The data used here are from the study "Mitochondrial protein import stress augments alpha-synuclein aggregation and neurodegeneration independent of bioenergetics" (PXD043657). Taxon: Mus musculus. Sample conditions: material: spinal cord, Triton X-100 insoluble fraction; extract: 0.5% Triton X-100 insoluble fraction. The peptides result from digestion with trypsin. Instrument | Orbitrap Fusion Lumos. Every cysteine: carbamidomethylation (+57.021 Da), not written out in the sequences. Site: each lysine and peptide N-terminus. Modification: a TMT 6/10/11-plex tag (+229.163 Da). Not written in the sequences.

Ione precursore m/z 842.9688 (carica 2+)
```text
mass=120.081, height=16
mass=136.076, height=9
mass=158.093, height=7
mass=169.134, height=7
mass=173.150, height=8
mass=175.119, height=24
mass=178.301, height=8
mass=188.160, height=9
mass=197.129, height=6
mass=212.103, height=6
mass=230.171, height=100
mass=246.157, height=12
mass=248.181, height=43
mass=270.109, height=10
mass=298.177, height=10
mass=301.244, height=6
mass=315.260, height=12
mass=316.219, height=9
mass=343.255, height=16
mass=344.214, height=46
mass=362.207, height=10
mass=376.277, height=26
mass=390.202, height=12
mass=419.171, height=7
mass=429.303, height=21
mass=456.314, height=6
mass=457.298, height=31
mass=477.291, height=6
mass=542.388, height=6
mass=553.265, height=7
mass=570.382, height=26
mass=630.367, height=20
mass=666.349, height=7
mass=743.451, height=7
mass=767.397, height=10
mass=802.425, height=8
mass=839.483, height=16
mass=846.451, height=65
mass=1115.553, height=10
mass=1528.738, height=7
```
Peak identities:
  175.119 y1
  846.451 y7
  1115.553 y10
  344.214 b1
  457.298 b2
  570.382 b3
  839.483 b6
  158.093 y1-NH3
  419.171 y3-NH3
  316.219 a1
  429.303 a2
  542.388 a3
  270.109 int. PGD
  298.177 int. PVT
  230.171 cleaved tag
Best hit: NILPGDPVTLTCR, probability 90%
PTMs: only the fixed ones | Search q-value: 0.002 | Protein match: Sialoadhesin (Siglec1, Q62230) | Location: 252-264 | Neutral mass: 1683.923 Da